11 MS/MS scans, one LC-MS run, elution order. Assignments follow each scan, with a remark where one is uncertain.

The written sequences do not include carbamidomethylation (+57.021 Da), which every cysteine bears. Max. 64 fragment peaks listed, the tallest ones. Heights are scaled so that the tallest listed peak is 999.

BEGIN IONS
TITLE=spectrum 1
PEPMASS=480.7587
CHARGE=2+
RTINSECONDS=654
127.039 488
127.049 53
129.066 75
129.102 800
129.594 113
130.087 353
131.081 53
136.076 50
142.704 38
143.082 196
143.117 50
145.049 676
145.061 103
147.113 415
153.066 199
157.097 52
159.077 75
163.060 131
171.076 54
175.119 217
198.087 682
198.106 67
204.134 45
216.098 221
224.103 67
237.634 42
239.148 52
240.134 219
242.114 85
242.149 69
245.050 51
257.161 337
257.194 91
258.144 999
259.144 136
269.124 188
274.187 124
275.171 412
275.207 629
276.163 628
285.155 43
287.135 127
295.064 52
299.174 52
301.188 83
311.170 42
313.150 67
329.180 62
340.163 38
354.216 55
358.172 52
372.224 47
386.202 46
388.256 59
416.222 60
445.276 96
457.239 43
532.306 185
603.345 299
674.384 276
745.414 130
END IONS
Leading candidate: GSAAAASGLQK, high
Fragment annotation: 147.113 y1, 275.171 y2, 388.256 y3, 445.276 y4, 532.306 y5, 603.345 y6, 674.384 y7, 745.414 y8, 145.061 b2, 216.098 b3, 287.135 b4, 358.172 b5, 129.102 y1-H2O, 130.087 y1-NH3, 257.161 y2-H2O, 258.144 y2-NH3, 329.180 y7-NH3++, 127.049 b2-H2O, 198.087 b3-H2O, 269.124 b4-H2O, 340.163 b5-H2O, 131.081 int SA-CO, 143.082 int AA, 159.077 int SA, 242.149 int LQ, 285.155 int AAAA, 299.174 int GLQ, 386.202 int SGLQ

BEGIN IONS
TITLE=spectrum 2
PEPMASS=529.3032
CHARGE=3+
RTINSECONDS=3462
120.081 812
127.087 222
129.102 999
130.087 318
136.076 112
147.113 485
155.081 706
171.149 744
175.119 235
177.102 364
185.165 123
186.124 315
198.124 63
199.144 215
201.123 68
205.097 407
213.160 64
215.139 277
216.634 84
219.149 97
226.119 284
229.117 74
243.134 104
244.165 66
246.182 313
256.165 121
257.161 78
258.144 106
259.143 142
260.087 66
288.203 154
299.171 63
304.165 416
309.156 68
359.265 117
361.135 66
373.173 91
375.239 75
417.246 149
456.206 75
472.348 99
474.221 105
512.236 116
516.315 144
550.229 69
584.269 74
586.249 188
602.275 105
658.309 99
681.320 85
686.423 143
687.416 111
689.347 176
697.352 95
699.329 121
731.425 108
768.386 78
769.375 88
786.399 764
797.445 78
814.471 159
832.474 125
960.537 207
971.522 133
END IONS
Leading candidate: VVGFVLGKPPTSEQK, fairly high
Fragment annotation: 147.113 y1, 689.347 y6, 786.399 y7, 971.522 y9, 199.144 b2, 256.165 b3, 129.102 y1-H2O, 130.087 y1-NH3, 257.161 y2-H2O, 258.144 y2-NH3, 474.221 y4-NH3, 768.386 y7-H2O, 769.375 y7-NH3, 171.149 a2, 304.165 int VGF, 417.246 int GFVL, 512.236 int PPTSE, 120.081 imm(F)

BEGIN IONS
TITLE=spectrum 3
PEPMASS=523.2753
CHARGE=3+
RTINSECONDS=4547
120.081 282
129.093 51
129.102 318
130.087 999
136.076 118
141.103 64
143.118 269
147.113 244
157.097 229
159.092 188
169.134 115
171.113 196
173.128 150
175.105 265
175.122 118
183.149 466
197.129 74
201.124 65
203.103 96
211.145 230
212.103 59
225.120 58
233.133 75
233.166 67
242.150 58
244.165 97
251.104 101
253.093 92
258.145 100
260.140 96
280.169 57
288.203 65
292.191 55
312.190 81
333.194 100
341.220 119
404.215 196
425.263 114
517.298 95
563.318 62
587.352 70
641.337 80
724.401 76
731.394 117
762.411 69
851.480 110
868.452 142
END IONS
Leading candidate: TTPLTWHDVIGAEK, fairly high
Fragment annotation: 147.113 y1, 404.215 y4, 517.298 y5, 731.394 y7, 868.452 y8, 203.103 b2, 129.102 y1-H2O, 130.087 y1-NH3, 258.145 y2-H2O, 175.105 a2, 242.150 int IGA, 312.190 int TPL, 341.220 int VIGA, 159.092 imm(W)

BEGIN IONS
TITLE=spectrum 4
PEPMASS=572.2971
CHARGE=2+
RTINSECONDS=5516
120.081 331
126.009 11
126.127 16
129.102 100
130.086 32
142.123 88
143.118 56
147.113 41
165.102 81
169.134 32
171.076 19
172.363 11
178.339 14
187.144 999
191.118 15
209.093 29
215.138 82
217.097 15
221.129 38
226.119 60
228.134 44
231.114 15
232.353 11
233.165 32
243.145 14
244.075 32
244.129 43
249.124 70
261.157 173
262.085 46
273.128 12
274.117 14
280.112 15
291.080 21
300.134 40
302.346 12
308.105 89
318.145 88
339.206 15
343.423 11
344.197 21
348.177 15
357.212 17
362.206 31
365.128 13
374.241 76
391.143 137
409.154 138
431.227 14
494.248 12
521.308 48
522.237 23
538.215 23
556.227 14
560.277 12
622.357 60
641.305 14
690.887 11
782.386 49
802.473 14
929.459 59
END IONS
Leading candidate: TIFCTFLNK, high
Fragment annotation: 147.113 y1, 261.157 y2, 374.241 y3, 521.308 y4, 622.357 y5, 782.386 y6, 929.459 y7, 215.138 b2, 362.206 b3, 522.237 b4, 129.102 y1-H2O, 130.086 y1-NH3, 243.145 y2-H2O, 244.129 y2-NH3, 357.212 y3-NH3, 344.197 b3-H2O, 187.144 a2, 221.129 int TF-CO, 228.134 int LN, 231.114 int TF-H2O, 244.075 int CT-H2O, 249.124 int TF, 262.085 int CT, 280.112 int FC-CO, 308.105 int FC, 391.143 int FCT-H2O, 409.154 int FCT, 120.081 imm(F)

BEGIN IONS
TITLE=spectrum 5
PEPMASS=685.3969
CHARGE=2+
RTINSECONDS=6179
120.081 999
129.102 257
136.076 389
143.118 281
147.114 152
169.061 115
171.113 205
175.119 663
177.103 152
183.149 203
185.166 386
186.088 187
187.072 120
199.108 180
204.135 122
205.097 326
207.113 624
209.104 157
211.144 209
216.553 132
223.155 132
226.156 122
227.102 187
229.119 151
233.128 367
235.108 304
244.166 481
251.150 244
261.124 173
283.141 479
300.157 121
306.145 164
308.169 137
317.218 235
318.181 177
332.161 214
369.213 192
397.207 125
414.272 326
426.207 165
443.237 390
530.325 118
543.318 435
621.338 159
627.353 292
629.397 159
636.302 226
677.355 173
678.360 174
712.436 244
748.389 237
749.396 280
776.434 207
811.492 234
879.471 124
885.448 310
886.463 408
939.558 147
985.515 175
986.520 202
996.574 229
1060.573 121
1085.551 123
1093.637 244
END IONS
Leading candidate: VLPGQVM[Oxidation]VELIR, fairly high
Fragment annotation: 175.119 y1, 530.325 y4, 629.397 y5, 776.434 y6, 1060.573 y9, 712.436 y6-CH4SO, 939.558 y8-CH4SO, 986.520 y8-NH3, 1093.637 y10-CH4SO, 627.353 y11-NH3++, 185.166 a2

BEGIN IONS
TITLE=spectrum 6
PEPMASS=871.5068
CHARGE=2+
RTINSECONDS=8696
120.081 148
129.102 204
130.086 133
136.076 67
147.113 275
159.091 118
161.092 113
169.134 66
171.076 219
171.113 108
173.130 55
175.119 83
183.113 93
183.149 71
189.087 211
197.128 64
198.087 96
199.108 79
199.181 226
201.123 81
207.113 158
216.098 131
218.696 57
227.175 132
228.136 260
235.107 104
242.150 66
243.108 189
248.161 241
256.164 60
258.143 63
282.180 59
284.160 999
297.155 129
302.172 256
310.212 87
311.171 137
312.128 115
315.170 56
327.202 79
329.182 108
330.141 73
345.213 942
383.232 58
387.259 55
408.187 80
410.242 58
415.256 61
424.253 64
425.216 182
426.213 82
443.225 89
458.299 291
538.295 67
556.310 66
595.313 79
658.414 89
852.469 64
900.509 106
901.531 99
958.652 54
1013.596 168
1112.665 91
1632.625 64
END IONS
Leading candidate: STLINTVINQSLLPTK, high
Fragment annotation: 147.113 y1, 248.161 y2, 345.213 y3, 458.299 y4, 658.414 y6, 900.509 y8, 1013.596 y9, 1112.665 y10, 189.087 b2, 302.172 b3, 415.256 b4, 129.102 y1-H2O, 130.086 y1-NH3, 327.202 y3-H2O, 171.076 b2-H2O, 284.160 b3-H2O, 161.092 a2, 387.259 a4, 171.113 int PT-CO, 173.130 int TV-CO, 183.113 int TV-H2O, 198.087 int NT-H2O, 199.108 int PT, 199.181 int LI-CO, 201.123 int TV, 216.098 int NT, 227.175 int LI, 228.136 int IN, 243.108 int NQ, 311.171 int INT-H2O, 312.128 int NQS-H2O, 329.182 int INT, 330.141 int NQS, 443.225 int INQS

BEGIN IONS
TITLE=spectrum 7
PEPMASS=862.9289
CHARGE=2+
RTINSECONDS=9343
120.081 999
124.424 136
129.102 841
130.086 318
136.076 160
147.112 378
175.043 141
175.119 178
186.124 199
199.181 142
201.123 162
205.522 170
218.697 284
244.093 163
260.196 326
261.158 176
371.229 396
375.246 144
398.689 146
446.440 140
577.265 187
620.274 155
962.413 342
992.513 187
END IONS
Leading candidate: KGDGFDLNDFLDQLK, fairly high
Fragment annotation: 147.112 y1, 260.196 y2, 992.513 y8, 186.124 b2, 620.274 b6, 962.413 b9, 129.102 y1-H2O, 130.086 y1-NH3, 371.229 y3-NH3, 244.093 int DQ, 261.158 int FL, 120.081 imm(F)

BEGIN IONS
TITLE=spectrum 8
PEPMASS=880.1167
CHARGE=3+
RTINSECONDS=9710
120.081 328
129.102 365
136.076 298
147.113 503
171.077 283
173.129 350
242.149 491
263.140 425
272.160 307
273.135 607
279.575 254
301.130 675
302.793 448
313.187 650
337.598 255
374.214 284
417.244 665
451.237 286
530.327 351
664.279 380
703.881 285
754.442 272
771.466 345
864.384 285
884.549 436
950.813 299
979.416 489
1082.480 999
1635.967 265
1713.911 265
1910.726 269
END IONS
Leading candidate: HYSFESLDTSNTTSLALQLIQAAK, fairly high
Fragment annotation: 147.113 y1, 417.244 y4, 530.327 y5, 771.466 y7, 884.549 y8, 301.130 b2, 664.279 b5, 864.384 b7, 979.416 b8, 129.102 y1-H2O, 272.160 y3-NH3, 754.442 y7-NH3, 273.135 a2, 242.149 int LQ, 313.187 int ALQ, 120.081 imm(F), 136.076 imm(Y)

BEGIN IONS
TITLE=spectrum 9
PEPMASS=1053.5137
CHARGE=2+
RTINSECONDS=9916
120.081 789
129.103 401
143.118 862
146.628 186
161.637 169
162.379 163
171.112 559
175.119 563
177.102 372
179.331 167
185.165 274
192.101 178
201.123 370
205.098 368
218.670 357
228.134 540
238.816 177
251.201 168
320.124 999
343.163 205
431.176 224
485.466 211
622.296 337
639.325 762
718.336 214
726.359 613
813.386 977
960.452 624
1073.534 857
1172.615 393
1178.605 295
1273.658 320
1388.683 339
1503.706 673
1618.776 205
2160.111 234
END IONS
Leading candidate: AVGFDIDDTVLFSSPGFYR, high
Fragment annotation: 175.119 y1, 639.325 y5, 726.359 y6, 813.386 y7, 960.452 y8, 1073.534 y9, 1172.615 y10, 1273.658 y11, 1388.683 y12, 1503.706 y13, 171.112 b2, 228.134 b3, 718.336 b7, 622.296 y5-NH3, 143.118 a2, 177.102 int GF-CO, 201.123 int TV, 205.098 int GF, 320.124 int GFD, 431.176 int DDTV, 120.081 imm(F)

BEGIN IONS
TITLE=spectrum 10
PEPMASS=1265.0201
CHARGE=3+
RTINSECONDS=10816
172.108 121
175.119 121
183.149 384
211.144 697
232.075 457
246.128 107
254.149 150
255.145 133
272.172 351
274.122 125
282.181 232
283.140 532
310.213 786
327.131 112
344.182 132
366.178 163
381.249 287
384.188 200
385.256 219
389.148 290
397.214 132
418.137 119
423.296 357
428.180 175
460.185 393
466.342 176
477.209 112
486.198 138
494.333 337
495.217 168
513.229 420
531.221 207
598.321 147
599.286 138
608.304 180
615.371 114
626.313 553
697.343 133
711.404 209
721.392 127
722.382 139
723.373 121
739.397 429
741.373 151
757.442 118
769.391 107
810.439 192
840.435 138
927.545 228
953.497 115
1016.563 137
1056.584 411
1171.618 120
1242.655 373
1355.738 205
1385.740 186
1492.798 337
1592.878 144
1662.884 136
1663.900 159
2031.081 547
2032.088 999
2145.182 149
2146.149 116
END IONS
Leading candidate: ACLDAPLVLAPGQTELLPTGLAVHIADEGLAAMVLPR, high
Fragment annotation: 175.119 y1, 272.172 y2, 385.256 y3, 615.371 y5, 757.442 y7, 927.545 y9, 1056.584 y10, 1171.618 y11, 1242.655 y12, 1355.738 y13, 1492.798 y14, 1662.884 y16, 2031.081 y20, 232.075 b2, 460.185 b4, 531.221 b5, 741.373 b7, 840.435 b8, 953.497 b9, 255.145 y2-NH3, 274.122 int AAM, 282.181 int APL, 283.140 int PGQ, 310.213 int PLV, 344.182 int TEL, 381.249 int APLV, 384.188 int PGQT, 389.148 int CLD, 423.296 int PLVL, 494.333 int PLVLA, 513.229 int PGQTE, 626.313 int PGQTEL, 1663.900 y16 isotope, 2032.088 y20 isotope

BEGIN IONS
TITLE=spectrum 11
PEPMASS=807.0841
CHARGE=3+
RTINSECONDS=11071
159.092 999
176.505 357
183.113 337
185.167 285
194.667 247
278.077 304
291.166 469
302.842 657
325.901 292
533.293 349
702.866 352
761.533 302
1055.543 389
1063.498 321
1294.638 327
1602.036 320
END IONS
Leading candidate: SNTQLSLVTEVLAGAWESLESGK, low
Fragment annotation: 291.166 y3, 533.293 y5, 1063.498 y10, 1055.543 b10-H2O, 159.092 imm(W)

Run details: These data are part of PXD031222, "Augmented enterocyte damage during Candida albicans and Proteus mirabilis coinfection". The study's record names Candida albicans and Proteus mirabilis HI4320. Experimental condition: strain: HI4320; medium: KBM cell culture medium; treatment: none (unconditioned medium); time: 5 h. The proteins were cleaved with trypsin. Instrument of acquisition: Q Exactive HF.